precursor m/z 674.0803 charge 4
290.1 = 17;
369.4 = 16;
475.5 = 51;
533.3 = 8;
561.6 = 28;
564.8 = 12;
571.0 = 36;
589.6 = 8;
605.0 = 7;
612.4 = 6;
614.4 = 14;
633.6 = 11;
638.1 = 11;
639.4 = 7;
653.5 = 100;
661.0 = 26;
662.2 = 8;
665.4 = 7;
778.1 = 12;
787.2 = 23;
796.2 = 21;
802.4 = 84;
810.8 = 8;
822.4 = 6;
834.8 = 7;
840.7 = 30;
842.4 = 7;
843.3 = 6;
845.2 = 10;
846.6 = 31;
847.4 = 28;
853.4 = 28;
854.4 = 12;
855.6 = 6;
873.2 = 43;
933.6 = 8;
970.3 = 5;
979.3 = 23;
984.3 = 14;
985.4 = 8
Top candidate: [TMTpro]-K[TMTpro]PDGPGGGPGGSHMGGNYGDDR (confidence 0.99)
Molecular formula: C100[13C]14H175N31[15N]4O38S | Calculated monoisotopic mass: 2692.2909 Da | Mass error: +0.4 ppm | Neutral mass: 2692.292 Da | Cleavage: one end was not made by the enzyme
Explained peaks: 802.4 b(20)+++, 475.5 b(3)++, 873.2 y(19)++, 571.0 b(13)+++, 846.6 b(13)-H2O++, 840.7 b(21)+++, 853.4 y(8)+, 979.3 y(21)++, 796.2 y(7)+ or y(17)++, 290.1 y(2)+, 369.4 b(1)++, 614.4 b(14)+++, 984.3 y(9)+, 778.1 b(12)-H2O++, 854.4 y(8)+ isotope, 638.1 b(8)++, 633.6 y(12)++ or b(15)+++, 985.4 y(9)+ isotope, 605.0 y(11)++

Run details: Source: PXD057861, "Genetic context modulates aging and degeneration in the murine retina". Derived from Mus musculus. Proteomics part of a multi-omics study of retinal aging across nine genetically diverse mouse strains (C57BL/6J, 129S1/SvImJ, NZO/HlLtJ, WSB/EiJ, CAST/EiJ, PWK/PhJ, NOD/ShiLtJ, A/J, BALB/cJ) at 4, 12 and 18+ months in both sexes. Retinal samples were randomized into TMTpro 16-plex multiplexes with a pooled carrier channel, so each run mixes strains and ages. Sample details: material: retina; mixed conditions: nine mouse strains at 4, 12 and 18 months, both sexes, plus pooled carrier channel. Cleavage enzyme: trypsin. The mass spectrometer used was Orbitrap Eclipse, with CID as the fragmentation method. Fragment masses are of low resolution, good to about 0.5 m/z.